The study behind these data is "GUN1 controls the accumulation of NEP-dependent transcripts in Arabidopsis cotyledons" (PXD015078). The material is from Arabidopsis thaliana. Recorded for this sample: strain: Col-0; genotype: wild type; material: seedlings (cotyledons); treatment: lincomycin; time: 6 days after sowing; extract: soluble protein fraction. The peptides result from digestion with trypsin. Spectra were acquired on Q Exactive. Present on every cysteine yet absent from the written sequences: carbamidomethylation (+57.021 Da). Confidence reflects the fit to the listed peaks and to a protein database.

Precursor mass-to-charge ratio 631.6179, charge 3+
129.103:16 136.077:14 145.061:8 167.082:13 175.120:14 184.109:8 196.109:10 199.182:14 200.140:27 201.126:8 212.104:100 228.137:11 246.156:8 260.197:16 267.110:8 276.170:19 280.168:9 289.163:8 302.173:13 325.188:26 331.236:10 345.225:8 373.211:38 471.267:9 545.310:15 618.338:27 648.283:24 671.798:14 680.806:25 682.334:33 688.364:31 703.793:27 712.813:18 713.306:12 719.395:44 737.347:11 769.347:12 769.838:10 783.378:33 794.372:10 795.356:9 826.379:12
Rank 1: GSPNIEMDEHTFM[Oxidation]VNR (confidence 0.99)
PTMs: oxidation on M13
Calculated mass: 1891.8193 Da
Explained intensity: 38%
Cleavages seen: 9 of 15
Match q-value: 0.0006
Observed mass: 1891.832 Da
Fragment matches: 145.061 = b2, 175.120 = y1, 289.163 = y2, 325.188 = int PNI, 471.267 = y4-CH4SO, 618.338 = y5-CH4SO, 648.283 = y10++, 680.806 = y11-CH4SO++, 682.334 = y5, 703.793 = y11-H2O++, 712.813 = y11++, 737.347 = y12-CH4SO++, 769.347 = y12++, 783.378 = y6, 794.372 = y13-CH4SO++, 826.379 = y13++